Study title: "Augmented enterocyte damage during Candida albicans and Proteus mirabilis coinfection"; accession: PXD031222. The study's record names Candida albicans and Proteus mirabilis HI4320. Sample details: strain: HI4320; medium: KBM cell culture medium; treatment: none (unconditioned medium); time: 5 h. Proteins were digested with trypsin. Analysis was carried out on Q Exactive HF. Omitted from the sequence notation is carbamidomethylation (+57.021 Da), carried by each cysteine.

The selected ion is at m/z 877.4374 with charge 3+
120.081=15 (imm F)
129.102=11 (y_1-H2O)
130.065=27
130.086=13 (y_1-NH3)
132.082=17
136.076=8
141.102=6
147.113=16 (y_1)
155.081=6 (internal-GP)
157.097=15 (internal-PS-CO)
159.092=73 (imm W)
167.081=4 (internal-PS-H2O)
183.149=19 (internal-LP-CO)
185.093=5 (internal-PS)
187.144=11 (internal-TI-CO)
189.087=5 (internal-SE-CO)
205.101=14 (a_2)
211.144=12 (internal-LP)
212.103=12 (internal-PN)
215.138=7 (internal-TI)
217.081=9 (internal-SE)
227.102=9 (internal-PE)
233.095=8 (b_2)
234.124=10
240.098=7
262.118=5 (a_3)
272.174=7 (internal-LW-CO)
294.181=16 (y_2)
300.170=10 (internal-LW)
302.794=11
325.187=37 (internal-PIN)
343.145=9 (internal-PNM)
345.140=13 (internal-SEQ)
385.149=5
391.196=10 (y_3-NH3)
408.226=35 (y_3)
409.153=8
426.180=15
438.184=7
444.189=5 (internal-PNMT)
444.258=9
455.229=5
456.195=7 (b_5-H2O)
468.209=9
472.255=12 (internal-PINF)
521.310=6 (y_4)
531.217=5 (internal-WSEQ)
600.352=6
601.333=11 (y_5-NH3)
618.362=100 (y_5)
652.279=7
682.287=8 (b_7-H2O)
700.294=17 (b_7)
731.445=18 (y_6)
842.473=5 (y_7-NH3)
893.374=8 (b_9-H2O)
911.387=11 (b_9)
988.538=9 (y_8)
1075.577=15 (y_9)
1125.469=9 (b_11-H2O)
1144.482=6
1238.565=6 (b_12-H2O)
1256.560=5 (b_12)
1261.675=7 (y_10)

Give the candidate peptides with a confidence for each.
{"TMGPSPEPNMTILWSEQLPINFK": "99%"}

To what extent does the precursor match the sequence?
Error -0.6 ppm vs. calculated m/z 877.4380.